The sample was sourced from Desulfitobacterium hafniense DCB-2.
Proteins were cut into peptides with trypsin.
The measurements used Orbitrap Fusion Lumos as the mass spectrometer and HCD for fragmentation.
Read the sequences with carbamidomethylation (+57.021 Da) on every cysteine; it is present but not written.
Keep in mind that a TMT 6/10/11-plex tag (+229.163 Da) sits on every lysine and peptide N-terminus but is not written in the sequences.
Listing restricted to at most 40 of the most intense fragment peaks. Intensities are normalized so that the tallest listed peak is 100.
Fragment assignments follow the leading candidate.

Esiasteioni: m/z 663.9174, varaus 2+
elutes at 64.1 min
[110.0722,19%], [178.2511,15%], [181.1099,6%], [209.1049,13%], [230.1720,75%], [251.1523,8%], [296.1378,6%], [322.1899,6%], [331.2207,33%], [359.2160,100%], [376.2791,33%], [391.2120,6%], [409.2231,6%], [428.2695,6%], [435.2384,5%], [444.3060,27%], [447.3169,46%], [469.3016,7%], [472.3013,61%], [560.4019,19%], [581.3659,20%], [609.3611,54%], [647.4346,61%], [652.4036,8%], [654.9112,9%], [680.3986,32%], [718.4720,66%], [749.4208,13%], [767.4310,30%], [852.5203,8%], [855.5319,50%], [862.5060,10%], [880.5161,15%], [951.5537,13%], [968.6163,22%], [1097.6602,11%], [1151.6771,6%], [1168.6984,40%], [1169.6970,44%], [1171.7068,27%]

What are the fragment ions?
y1 at 376.2791, y2 at 447.3169, y3 at 560.4019, y4 at 647.4346, y5 at 718.4720, y6 at 855.5319, y6++ at 428.2695, y7 at 968.6163, b1 at 359.2160, b2 at 472.3013, b3 at 609.3611, b4 at 680.3986, b5 at 767.4310, b6 at 880.5161, b7 at 951.5537, b5-H2O at 749.4208, b6-H2O at 862.5060, a1 at 331.2207, a2 at 444.3060, a3 at 581.3659, a4 at 652.4036, a6 at 852.5203, prec-H2O++ at 654.9112, HA-CO internal at 181.1099, HA internal at 209.1049, IH internal at 251.1523, HAS internal at 296.1378, IHA internal at 322.1899, IHAS internal at 409.2231, imm(H) at 110.0722, intact tag at 230.1720

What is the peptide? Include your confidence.
EIHASIAK [99%]

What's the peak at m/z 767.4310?
The peak at m/z 767.4310 comes from b5, that is, the first 5 residues (EIHAS), charge 1+.